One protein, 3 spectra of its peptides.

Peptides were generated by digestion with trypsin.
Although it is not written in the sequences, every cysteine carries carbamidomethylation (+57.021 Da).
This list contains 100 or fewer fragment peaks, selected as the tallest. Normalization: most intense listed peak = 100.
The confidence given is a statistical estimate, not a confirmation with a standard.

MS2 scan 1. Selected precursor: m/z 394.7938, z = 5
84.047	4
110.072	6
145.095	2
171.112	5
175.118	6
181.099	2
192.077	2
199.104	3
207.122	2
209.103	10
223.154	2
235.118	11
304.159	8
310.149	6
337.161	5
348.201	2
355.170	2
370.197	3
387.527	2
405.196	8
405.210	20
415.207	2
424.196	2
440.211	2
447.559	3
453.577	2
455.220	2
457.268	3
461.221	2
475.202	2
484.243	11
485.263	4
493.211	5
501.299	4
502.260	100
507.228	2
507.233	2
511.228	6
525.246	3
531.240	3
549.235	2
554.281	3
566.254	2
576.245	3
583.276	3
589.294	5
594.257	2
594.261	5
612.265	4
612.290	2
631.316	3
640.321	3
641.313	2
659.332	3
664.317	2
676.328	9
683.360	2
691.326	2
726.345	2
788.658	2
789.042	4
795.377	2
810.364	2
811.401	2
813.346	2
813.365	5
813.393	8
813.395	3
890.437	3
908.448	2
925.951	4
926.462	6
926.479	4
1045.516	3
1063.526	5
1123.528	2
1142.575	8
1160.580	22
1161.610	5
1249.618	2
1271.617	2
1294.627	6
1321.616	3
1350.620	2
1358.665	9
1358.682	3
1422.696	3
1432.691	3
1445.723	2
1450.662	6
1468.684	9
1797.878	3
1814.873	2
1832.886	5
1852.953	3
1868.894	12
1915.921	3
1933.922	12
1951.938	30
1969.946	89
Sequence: TAHQSSPTPHIHSSPTER - 0.99
Marked peaks: y1 +R at 175.118, y2 +E at 304.159, y3 +T at 405.210, y4 +P at 502.260, y5 +S at 589.294, y6 +S at 676.328, y7 +H at 813.393, y8 +I at 926.462, y9 +H at 1063.526, y10 +P at 1160.580, y10 3+ at 387.527, y11 2+ +T at 631.316, y12 +P at 1358.682, y13 +S at 1445.723, y15 3+ +QS at 554.281, y16 +H at 1797.878, y17 +A at 1868.894, b3 +TAH at 310.149, b5 +QS at 525.246, b6 +S at 612.265, b7 2+ +P at 355.170, b8 +T at 810.364, b12 at 1294.627, b13 2+ +S at 691.326, b13 3+ at 461.221, b14 +S at 1468.684, y4-H2O at 484.243, y7-H2O at 795.377, y8-H2O at 908.448, y8-NH3 2+ at 455.220, y9-H2O at 1045.516, y10-H2O at 1142.575, y16-H2O 2+ at 890.437, y17-H2O 2+ at 925.951, b5-H2O at 507.233, b6-H2O at 594.261, b14-H2O at 1450.662, b14-NH3 2+ at 726.345, a2 at 145.095, precursor at 1969.946, int PH-CO at 207.122, int AH at 209.103, int PH at 235.118, int AHQ at 337.161, int PHI at 348.201, int AHQS at 424.196, int PHIH at 485.263, int PTPHIH at 683.360, H immonium at 110.072

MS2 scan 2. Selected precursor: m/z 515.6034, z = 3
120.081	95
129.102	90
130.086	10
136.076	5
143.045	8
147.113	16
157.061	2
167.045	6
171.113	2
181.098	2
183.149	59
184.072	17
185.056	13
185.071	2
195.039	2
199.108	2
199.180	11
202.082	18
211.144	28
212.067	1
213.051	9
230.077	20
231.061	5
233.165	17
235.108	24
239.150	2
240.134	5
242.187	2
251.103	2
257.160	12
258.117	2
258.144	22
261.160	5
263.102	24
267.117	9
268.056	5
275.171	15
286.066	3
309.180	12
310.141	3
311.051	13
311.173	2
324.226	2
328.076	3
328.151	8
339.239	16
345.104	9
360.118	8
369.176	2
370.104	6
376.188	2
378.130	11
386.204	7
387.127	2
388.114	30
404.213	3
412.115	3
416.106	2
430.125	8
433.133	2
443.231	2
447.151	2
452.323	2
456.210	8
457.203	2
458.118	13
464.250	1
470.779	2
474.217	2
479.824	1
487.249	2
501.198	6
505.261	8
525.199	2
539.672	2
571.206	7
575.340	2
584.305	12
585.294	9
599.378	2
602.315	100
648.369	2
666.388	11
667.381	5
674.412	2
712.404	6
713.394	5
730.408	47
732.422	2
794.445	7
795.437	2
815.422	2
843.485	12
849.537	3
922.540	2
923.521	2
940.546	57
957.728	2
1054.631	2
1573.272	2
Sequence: NDDFLPIKPTEQK - 0.99
Marked peaks: y1 +K at 147.113, y2 +Q at 275.171, y3 +E at 404.213, y4 +T at 505.261, y5 +P at 602.315, y6 +K at 730.408, y8 +PI at 940.546, y8 2+ at 470.779, b2 +ND at 230.077, b3 +D at 345.104, y1-H2O at 129.102, y1-NH3 at 130.086, y2-H2O at 257.160, y2-NH3 at 258.144, y3-H2O at 386.204, y4-H2O at 487.249, y5-H2O at 584.305, y6-H2O at 712.404, y8-H2O at 922.540, y8-NH3 at 923.521, b2-H2O at 212.067, b2-NH3 at 213.051, b3-NH3 at 328.076, a2 at 202.082, int PT-CO at 171.113, int PT-H2O at 181.098, int LP-CO at 183.149, int PT at 199.108, int LP at 211.144, int DD at 231.061, int FL-CO at 233.165, int DF-CO at 235.108, int IK at 242.187, int FL at 261.160, int DF at 263.102, int PTE-H2O at 310.141, int LPI at 324.226, int PTE at 328.151, int PIK at 339.239, int DFL at 376.188, int DDF at 378.130, int LPIK at 452.323, int PTEQ at 456.210, F immonium at 120.081

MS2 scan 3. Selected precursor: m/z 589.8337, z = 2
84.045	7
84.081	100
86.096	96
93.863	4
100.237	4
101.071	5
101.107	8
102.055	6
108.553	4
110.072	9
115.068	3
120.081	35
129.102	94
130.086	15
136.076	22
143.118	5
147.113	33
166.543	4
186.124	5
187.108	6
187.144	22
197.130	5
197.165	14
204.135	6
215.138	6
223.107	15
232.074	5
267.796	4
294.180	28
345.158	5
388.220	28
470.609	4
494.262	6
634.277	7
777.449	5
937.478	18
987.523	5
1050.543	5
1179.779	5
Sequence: KICAIVAEFK - 0.99
Marked peaks: y1 +K at 147.113, y2 +F at 294.180, y4 +AE at 494.262, y7 +AIV at 777.449, y8 +C at 937.478, y1-H2O at 129.102, y1-NH3 at 130.086, a1 at 101.107, int ICA at 345.158, E-H2O immonium at 84.045, K-NH3 immonium at 84.081, L/I immonium at 86.096, E immonium at 102.055, F immonium at 120.081

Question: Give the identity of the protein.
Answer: Cell division protein FtsA (ftsA, O25629, Helicobacter pylori).

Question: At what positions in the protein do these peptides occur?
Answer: KICAIVAEFK (16-25), TAHQSSPTPHIHSSPTER (432-449), NDDFLPIKPTEQK (466-478).

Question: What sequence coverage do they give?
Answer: That is 41 of 492 residues, so 8%.